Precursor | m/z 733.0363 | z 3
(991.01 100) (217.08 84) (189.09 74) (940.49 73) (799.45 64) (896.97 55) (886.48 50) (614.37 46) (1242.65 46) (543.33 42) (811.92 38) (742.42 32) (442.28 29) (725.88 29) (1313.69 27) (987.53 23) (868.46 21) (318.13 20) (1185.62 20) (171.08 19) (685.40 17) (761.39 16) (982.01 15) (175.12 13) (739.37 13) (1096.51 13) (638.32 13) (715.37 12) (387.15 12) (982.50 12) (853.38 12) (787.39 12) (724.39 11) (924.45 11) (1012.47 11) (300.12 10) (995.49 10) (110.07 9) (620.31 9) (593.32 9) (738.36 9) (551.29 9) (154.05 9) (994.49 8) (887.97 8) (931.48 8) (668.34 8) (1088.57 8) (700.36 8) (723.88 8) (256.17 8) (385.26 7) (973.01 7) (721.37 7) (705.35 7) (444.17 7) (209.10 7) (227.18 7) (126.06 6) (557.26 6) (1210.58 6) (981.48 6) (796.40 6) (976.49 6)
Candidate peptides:
* SETTGVTAHAGPTTSGGAATGPLR - very high, 99%
Modifications: none; Precursor mass error: +4.5 ppm; Matched intensity: 74%; Cleavages seen: 19 of 23; Taxon: Nitratidesulfovibrio vulgaris; Observed mass: 2196.087 Da; Order not fixed by the main ion series: S1-E2, T4-V6, P22-L23
Interpreted peaks: 175.12 is y1, 385.26 is y3, 442.28 is y4, 543.33 is y5, 614.37 is y6, 685.40 is y7, 742.42 is y8, 799.45 is y9, 886.48 is y10, 987.53 is y11, 1088.57 is y12, 1185.62 is y13, 593.32 is y13++, 1242.65 is y14, 1313.69 is y15, 725.88 is y16++, 761.39 is y17++, 811.92 is y18++, 940.49 is y21++, 991.01 is y22++, 217.08 is b2, 318.13 is b3, 1012.47 is b11, 1210.58 is b13, 868.46 is y10-H2O, 931.48 is y21-H2O++, 982.01 is y22-H2O++, 982.50 is y22-NH3++, 300.12 is b3-H2O, 557.26 is b6-H2O, 189.09 is a2, 209.10 is AH internal, 110.07 is imm H

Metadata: The study covers Nitratidesulfovibrio vulgaris str. Hildenborough and Methanococcus maripaludis S2. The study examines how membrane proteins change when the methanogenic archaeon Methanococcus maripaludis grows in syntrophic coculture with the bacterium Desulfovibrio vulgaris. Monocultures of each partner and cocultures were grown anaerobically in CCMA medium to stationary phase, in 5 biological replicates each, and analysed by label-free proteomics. Sample details: material: whole cells; medium: CCMA medium, anaerobic, 37 °C; time: stationary phase. The protein sample was treated with trypsin for digestion. Which instrument and fragmentation? Orbitrap Exploris 480 and HCD.